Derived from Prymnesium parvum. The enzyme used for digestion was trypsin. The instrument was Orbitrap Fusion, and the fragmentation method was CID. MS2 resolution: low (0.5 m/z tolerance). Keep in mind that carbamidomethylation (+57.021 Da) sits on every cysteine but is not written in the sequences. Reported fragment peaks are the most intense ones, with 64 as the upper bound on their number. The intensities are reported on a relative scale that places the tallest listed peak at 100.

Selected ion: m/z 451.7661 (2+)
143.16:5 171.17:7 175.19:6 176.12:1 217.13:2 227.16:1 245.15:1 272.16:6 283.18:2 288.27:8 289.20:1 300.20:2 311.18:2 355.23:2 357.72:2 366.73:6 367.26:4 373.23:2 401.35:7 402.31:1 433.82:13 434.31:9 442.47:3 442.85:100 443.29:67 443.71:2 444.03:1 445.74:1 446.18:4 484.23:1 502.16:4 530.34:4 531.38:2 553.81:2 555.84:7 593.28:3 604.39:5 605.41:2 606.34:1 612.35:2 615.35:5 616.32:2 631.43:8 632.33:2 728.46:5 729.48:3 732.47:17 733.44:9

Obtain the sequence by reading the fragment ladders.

Precursor (2+) at m/z 451.7661: neutral mass 901.518 Da.

y-ion ladder, read starting at the C-terminus, from H2O plus a proton (19.018):
y1 175.19: +156.17 = R
y2 288.27: +113.08 = L/I
y3 401.35: +113.08 = L/I
y4 530.34: +128.99 = E
y5 631.43: +101.09 = T
y6 732.47: +101.04 = T
Mass difference, last y ion to MH+: 170.05 = possibly A + V, or G + L/I

With a proton (1.007) as the starting point, the b ladder from the N-terminus reads:
b2 171.17: +170.16 = possibly A + V, or G + L/I
b3 272.16: +100.99 = T
b4 373.23: +101.07 = T
b5 502.16: +128.93 = E
b6 615.35: +113.19 = L/I
b7 728.46: +113.11 = L/I
Step from the final b ion to the whole peptide (MH+ - H2O): 156.05 = R

The steps fix {170.16}TTELLR, where a mass stands for residues that they leave open. Any L could be I.

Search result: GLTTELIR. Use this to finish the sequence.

- GL: calculated 170.106, observed 170.16
The peptide's calculated mass is 901.523 Da.

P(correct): 99%
Annotation:
y1	175.19
y2	288.27
y3	401.35
y4	530.34
y5	631.43
y6	732.47
y6^2+	366.73
b2	171.17
b3	272.16
b4	373.23
b5	502.16
b6	615.35
b7	728.46
a2	143.16
p-18^2+	442.85
y3 isotope	402.31
y4 isotope	531.38
b6 isotope	616.32
y5 isotope	632.33
y6 isotope	733.44